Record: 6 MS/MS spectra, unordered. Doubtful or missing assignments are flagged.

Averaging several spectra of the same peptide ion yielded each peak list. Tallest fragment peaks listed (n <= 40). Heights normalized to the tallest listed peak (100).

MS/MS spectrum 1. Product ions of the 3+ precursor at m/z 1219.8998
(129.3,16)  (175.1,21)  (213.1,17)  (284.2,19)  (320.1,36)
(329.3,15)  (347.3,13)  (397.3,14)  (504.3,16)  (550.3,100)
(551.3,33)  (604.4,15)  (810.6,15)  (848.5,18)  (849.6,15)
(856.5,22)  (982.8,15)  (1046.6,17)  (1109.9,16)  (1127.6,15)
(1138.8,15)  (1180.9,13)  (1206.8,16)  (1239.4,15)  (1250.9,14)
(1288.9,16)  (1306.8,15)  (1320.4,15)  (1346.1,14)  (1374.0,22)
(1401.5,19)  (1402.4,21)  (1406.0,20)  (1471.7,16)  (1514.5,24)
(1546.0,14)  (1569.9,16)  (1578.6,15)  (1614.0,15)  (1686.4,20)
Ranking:
* APDLSQMIPKPETSGLGLEDN[Deamidated]EEEEVDETGVEAK, probability 85%
Calculated mass: 3656.6775 Da
Residues whose order the peaks leave open: A1-D3, S5-I8, P9-V26, D27-E28, T29-V31, E32-K34
Explained peaks:
| m/z | ion |
|---|---|
| 347.3 | y3 |
| 604.4 | y6 |
| 848.5 | y8 |
| 1401.5 | y26++ |
| 284.2 | b3 |
| 397.3 | b4 |
| 856.5 | b8 |
| 1406.0 | b26++ |
| 129.3 | y1-H2O |
| 329.3 | y3-H2O |
| 1578.6 | b29++ or y14 |

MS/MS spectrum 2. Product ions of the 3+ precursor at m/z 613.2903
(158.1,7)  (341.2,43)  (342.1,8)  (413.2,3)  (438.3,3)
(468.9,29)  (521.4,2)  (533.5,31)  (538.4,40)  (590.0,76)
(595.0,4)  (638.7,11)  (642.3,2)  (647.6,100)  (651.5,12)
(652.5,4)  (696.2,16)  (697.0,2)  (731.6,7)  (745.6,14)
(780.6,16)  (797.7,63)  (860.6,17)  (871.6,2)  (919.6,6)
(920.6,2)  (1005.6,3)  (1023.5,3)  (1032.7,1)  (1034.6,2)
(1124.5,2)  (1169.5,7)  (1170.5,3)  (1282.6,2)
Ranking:
* EDNADDIERELYISR, probability 99%
Calculated mass: 1836.8490 Da
Protein match: Ferredoxin-dependent glutamate synthase, chloroplastic (GLSF, P23225)
Location: 235-249
Organism: Zea mays
Residues whose order the peaks leave open: E1-D2, N3-D5, Y12-R15
Explained peaks:
| m/z | ion |
|---|---|
| 538.4 | y4 |
| 651.5 | y5 |
| 780.6 | y6 |
| 468.9 | y7++ |
| 533.5 | y8++ |
| 590.0 | y9++ |
| 647.6 | y10++ |
| 797.7 | y13++ |
| 158.1 | y1-NH3 |
| 919.6 | y7-NH3 |
| 638.7 | y10-H2O++ |
| 696.2 | y11-H2O++ |
| 731.6 | y12-H2O++ |
| 341.2 | b3-H2O |
| 413.2 | b4-NH3 |
| 1169.5 | b10-H2O |
| 1282.6 | b11-H2O |
| 652.5 | y5 13C |
| 920.6 | y7-NH3 13C |

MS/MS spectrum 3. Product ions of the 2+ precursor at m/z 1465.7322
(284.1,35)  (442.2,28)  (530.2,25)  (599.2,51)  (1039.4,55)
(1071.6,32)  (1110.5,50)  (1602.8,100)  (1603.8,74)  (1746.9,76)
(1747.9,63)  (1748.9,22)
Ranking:
* ATDVALGWSVALGSPFTFATTLEQEYR, probability 60%
Explained peaks:
| m/z | ion |
|---|---|
| 1039.4 | y8 |
| 1110.5 | y9 |
| 1602.8 | y13 |
| 1746.9 | y15 |
| 1071.6 | b11 |
| 1603.8 | y13 13C |
| 1747.9 | y15 13C |

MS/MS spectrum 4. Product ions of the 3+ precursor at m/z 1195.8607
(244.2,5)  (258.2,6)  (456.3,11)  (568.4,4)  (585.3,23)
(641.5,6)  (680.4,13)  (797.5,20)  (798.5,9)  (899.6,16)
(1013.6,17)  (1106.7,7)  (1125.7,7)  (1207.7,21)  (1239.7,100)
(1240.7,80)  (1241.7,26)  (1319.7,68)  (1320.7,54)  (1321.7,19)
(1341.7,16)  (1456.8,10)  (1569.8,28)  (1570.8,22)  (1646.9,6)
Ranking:
* AAAAEAGHPDWELPDDAGEINDTPEDTGFFAAER, probability 60%
Explained peaks:
| m/z | ion |
|---|---|
| 797.5 | y7 |
| 1013.6 | y9 |
| 1239.7 | y11 |
| 1569.8 | y14 |
| 1319.7 | b13 |
| 1646.9 | b16 |
| 798.5 | y7 13C |
| 1240.7 | y11 13C |
| 1320.7 | b13 13C |

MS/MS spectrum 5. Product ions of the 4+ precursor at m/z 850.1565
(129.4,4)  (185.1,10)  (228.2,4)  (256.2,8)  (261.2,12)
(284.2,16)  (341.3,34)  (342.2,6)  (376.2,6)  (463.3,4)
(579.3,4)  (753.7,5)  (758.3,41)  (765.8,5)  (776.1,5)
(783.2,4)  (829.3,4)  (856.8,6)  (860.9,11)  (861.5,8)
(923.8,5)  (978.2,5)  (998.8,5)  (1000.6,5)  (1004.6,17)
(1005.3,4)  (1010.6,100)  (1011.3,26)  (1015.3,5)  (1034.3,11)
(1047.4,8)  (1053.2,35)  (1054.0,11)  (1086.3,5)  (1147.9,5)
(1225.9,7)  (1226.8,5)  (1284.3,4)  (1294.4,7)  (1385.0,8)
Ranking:
* AAVGAPGSSLHGVTGREPAFAFSTEHEEAASN[Deamidated]GGK, probability 90%
Calculated mass: 3396.5971 Da
Residues whose order the peaks leave open: A1-V3, G4-A5, P6-L10, G12-E25, H26-A30, G33-K35
Explained peaks:
| m/z | ion |
|---|---|
| 261.2 | y3 |
| 376.2 | y4 |
| 463.3 | y5 |
| 1000.6 | y10 |
| 1225.9 | y24++ |
| 1294.4 | y25++ |
| 1010.6 | y30+++ |
| 1053.2 | y32+++ |
| 1004.6 | y30-NH3+++ or y30-H2O+++ |

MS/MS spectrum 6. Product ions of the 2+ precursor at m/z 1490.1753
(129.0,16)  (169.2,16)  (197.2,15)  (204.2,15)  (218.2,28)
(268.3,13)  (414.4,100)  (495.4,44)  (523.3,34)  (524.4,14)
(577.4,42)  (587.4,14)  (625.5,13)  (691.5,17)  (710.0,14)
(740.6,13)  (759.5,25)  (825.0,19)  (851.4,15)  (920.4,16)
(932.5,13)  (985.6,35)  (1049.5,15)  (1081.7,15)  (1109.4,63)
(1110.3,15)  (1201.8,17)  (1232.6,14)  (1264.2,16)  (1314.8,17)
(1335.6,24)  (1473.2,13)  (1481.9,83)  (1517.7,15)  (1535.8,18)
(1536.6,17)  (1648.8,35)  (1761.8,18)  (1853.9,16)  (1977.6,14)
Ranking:
* C[Carbamidomethyl]QNHPAC[Carbamidomethyl]SGNPETVIITDMNYYPVAK, probability 85%
Calculated mass: 2978.3361 Da
Residues whose order the peaks leave open: C1-N10, P11-I15, T17-D18, M19-N20, P23-V24, A25-K26
Explained peaks:
| m/z | ion |
|---|---|
| 218.2 | y2 |
| 414.4 | y4 |
| 577.4 | y5 |
| 740.6 | y6 |
| 985.6 | y8 |
| 1201.8 | y10 |
| 1314.8 | y11 |
| 1853.9 | y16 |
| 523.3 | b4-NH3 |
| 691.5 | b6-NH3 |
| 851.4 | b7-NH3 |
| 1109.4 | b10-NH3 |
| 1335.6 | b12-NH3 |
| 1535.8 | b14-NH3 |
| 1648.8 | b15-NH3 |
| 1761.8 | b16-NH3 |
| 524.4 | b4-NH3 13C |
| 1110.3 | b10-NH3 13C |
| 1536.6 | b14-NH3 13C |

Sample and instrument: The sample was taken from Zea mays. The method of fragmentation was HCD. Expect fragment mass errors of up to 0.5 m/z.